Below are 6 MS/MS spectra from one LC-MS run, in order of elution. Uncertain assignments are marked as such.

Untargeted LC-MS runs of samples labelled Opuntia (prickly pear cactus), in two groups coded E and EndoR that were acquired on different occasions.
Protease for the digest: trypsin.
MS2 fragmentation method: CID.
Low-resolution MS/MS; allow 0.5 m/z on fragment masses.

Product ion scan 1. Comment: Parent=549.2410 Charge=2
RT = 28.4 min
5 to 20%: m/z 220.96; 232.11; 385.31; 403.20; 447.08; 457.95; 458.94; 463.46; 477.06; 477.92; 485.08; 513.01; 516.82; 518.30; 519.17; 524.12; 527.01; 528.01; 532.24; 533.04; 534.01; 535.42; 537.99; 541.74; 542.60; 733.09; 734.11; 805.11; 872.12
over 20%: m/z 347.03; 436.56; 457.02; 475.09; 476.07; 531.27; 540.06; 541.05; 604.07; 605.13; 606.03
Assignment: EYSLEEDGR (95%)
PTMs: none
Precursor error: +0.1 ppm
Bond coverage: 6 of 8
Peak identities: 232.11 y2, 347.03 y3, 403.20 y7++, 475.09 b4-H2O, 476.07 y4, 477.06 y4 M+1, 485.08 y8++, 540.06 prec-H2O++, 604.07 b5-H2O, 605.13 y5, 606.03 y5 M+1

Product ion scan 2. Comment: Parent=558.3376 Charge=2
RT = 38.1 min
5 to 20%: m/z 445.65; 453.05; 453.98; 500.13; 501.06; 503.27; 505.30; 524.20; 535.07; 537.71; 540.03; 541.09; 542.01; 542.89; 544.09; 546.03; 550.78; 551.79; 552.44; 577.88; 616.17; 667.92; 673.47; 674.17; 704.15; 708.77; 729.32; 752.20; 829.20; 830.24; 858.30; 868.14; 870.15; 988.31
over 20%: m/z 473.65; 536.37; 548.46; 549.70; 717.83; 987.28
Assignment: KEELLAAITK (80%)
Peak identities: 500.13 b4, 503.27 y5, 616.17 y6, 729.32 y7, 858.30 y8, 868.14 b8, 987.28 y9, 988.31 y9 M+1

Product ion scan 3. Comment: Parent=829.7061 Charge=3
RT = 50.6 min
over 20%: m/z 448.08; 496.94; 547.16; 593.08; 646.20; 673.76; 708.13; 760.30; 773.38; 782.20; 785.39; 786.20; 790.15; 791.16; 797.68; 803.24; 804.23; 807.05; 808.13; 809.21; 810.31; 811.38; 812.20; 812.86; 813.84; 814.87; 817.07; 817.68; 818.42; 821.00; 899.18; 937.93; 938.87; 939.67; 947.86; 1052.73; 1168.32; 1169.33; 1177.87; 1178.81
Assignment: none found

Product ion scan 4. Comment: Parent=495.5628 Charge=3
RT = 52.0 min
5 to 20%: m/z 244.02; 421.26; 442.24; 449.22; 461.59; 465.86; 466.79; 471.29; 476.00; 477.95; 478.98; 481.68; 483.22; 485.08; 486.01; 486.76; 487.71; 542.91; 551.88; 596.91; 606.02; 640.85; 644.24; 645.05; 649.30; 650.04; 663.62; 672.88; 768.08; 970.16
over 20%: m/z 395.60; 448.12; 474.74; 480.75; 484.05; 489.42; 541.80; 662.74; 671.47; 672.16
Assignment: unidentified

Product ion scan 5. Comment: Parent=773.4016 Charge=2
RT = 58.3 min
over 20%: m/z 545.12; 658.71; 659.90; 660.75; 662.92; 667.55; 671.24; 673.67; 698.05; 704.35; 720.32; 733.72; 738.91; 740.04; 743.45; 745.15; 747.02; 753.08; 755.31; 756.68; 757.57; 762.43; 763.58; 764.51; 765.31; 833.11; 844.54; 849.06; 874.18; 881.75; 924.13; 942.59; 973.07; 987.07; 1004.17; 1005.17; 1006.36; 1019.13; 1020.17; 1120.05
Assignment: ILAMIGDGATDLEAR (40%)
Peak identities: 704.35 y6, 743.45 a8, 764.51 prec-H2O++, 1004.17 y10

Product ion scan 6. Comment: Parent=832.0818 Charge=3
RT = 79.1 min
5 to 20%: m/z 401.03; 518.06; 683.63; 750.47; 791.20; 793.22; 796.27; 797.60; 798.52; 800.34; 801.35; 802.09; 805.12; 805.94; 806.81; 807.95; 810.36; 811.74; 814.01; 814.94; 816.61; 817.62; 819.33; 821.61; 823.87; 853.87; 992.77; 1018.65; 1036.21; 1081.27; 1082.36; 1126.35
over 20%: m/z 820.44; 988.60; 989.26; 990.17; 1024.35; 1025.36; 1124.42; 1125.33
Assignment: FVSIAPFDDEEVQSHYLALWK (90%)
PTMs: none
Precursor error: +0.8 ppm
Bond coverage: 5 of 20
Peak identities: 683.63 y17+++, 750.47 y19+++, 793.22 y6, 800.34 y13-H2O++, 989.26 y16++, 1024.35 y17++, 1081.27 y18++, 1124.42 y19++